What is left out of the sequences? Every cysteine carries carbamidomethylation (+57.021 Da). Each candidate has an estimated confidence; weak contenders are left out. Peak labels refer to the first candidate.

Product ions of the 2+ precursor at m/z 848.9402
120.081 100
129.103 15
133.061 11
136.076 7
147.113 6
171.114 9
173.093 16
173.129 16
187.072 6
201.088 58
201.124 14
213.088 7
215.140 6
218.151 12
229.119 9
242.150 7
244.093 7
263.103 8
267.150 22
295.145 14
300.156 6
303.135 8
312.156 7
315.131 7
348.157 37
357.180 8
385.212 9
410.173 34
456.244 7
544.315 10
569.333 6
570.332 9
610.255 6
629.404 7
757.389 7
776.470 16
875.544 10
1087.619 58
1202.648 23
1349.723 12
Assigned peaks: 147.113 [y1] | 218.151 [y2] | 629.404 [y6] | 776.470 [y7] | 875.544 [y8] | 1087.619 [y10] | 544.315 [y10(2+)] | 1202.648 [y11] | 1349.723 [y12] | 201.088 [b2] | 348.157 [b3] | 610.255 [b5] | 129.103 [y1-H2O] | 201.124 [y2-NH3] | 173.093 [a2] | 213.088 [int DP] | 263.103 [int FD] | 267.150 [int FF-CO] | 295.145 [int FF] | 312.156 [int PDV] | 410.173 [int FFD] | 120.081 [immonium F]
Sequence: AEFFDPDVFANLIAK - 99%
Precursor mass error: +8.8 ppm; Organism: Nematostella vectensis; Observed mass: 1695.866 Da; Order taken from the database: A1-E2, P6-D7, A10-I13

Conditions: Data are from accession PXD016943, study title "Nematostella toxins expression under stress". Derived from Nematostella vectensis. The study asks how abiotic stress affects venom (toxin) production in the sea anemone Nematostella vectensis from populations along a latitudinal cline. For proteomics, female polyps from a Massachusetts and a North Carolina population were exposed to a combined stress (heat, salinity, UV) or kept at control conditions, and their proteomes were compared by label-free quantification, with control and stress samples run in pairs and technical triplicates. Sample details: material: whole polyps (3 females pooled); strain: North Carolina population; treatment: control (20 °C, normal conditions). The sample was digested using trypsin. Instrument: Q Exactive, HCD.